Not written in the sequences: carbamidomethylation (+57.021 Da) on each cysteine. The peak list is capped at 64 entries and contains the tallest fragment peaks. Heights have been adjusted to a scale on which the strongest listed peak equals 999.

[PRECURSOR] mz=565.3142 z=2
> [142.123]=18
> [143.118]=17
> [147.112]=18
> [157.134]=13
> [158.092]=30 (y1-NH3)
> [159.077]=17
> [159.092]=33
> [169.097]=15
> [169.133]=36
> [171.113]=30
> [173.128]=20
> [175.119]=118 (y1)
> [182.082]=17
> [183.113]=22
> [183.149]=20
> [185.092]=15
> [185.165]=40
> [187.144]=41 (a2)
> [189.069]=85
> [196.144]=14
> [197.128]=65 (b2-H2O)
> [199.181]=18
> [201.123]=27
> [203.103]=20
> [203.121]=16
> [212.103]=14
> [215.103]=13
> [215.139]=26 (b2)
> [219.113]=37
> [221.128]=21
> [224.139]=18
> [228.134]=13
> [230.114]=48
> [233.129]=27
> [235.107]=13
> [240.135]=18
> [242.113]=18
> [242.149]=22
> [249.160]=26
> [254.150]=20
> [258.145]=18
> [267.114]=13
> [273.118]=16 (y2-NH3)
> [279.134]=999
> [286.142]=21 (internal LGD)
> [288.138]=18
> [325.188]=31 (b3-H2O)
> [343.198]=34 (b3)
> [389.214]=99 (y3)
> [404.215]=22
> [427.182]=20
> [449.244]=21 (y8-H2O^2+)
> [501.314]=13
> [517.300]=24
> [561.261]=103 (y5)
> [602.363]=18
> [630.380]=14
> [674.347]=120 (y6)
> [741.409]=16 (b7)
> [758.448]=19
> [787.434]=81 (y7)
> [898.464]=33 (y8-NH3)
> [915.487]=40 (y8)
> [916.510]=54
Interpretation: ITQLLGDVDR - 0.99
Modified residues: none
Theoretical neutral mass: 1128.6139 Da
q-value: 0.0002
Precursor neutral mass: 1128.614 Da
Specificity: one end was not made by the enzyme
Order not fixed by the main ion series: I1-T2, G6-D7, V8-D9

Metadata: Source organism: Madurella mycetomatis. Mycelia grown 7 days in iron-deplete medium, ground in liquid nitrogen, SDS lysis, FASP tryptic digest; 250 ng peptides on Dionex RSLCnano with Q Exactive, 2 h 13 min gradient, Top15 DDA; Proteome Discoverer search. Sample details: strain: MM55; material: mycelia; treatment: iron limitation; time: 7 days; medium: iron-deplete yeast nitrogen base with glucose and glutamine, pH 6.5; extract: SDS lysate, FASP tryptic digest. Digestion was done with trypsin. The instrument was Q Exactive, and the fragmentation method was HCD.